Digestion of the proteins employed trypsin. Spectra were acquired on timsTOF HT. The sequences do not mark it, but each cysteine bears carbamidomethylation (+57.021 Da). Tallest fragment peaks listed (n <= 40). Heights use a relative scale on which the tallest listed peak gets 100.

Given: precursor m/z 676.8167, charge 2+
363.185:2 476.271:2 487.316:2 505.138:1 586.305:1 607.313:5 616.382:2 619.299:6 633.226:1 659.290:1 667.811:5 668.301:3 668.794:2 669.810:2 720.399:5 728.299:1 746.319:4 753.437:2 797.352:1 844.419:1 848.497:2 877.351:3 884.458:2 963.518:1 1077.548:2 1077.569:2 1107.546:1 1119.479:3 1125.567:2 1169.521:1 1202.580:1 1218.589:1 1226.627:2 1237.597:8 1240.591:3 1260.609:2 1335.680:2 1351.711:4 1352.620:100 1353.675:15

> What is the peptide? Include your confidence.
DCNDKIMLESK - confident, 99%

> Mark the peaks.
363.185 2 y3
476.271 2 y4
487.316 2 ?
505.138 1 b4
586.305 1 ?
607.313 5 y5
616.382 2 ?
619.299 6 y10++
633.226 1 b5
659.290 1 ?
667.811 5 prec-H2O++
668.301 3 prec-NH3++
668.794 2 ?
669.810 2 ?
720.399 5 y6
728.299 1 b6-H2O
746.319 4 b6
753.437 2 ?
797.352 1 ?
844.419 1 ?
848.497 2 y7
877.351 3 b7
884.458 2 ?
963.518 1 y8
1077.548 2 ?
1077.569 2 y9
1107.546 1 ?
1119.479 3 b9
1125.567 2 ?
1169.521 1 ?
1202.580 1 ?
1218.589 1 ?
1226.627 2 ?
1237.597 8 y10
1240.591 3 ?
1260.609 2 ?
1335.680 2 ?
1351.711 4 ?
1352.620 100 prec
1353.675 15 ?